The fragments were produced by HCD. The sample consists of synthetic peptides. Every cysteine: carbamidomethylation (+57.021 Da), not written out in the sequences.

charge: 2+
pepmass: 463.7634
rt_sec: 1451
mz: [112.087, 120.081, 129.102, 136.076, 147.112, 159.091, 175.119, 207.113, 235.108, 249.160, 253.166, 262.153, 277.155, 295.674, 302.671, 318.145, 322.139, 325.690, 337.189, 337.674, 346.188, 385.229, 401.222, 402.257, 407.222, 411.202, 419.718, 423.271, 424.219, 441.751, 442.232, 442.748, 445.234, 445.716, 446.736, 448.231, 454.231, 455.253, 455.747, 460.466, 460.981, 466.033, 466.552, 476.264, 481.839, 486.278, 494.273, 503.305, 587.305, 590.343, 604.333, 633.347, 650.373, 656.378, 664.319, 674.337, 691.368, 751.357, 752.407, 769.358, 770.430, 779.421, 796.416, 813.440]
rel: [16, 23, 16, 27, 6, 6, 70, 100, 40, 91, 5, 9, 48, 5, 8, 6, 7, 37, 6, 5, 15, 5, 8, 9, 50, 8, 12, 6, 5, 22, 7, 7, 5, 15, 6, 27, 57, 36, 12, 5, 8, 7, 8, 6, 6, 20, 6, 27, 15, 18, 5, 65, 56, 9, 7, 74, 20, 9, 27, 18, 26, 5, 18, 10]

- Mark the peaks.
  175.119 y1 +R | 402.257 y3 +AR | 503.305 y4 +T | 650.373 y5 +F | 325.690 y5²⁺ | 813.440 y6 +Y | 407.222 y6²⁺ | 277.155 b2 +LY | 424.219 b3 +F | 752.407 b6 +TAR | 385.229 y3-NH3 | 486.278 y4-NH3 | 633.347 y5-NH3 | 796.416 y6-NH3 | 249.160 a2 | 455.253 p-NH3²⁺ | 476.264 internal FTAR | 112.087 Imm-R-NH3 | 120.081 Imm-F | 136.076 Imm-Y

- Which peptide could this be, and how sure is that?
  LYFTARR (0.95)